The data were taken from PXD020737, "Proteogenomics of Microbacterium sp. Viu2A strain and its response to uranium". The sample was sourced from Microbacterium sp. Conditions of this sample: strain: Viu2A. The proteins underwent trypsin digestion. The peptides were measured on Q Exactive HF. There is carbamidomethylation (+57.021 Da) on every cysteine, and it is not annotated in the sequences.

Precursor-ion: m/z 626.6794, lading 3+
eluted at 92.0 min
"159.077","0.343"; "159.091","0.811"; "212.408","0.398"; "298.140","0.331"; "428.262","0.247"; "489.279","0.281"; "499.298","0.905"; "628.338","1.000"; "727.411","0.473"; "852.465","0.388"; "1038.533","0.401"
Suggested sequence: IERPAVGEWLVEAGVPR
Certainty: 90%
Mods: none
Molecular formula: C85H136N24O24
Intensity explained: 76%
Backbone bonds with an ion: 6 of 16
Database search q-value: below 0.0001
What each peak is:
  628.338 y6+
  499.298 y5+
  159.091 Imm-W
  727.411 y7+
  1038.533 b9+
  852.465 b8+
  428.262 y4+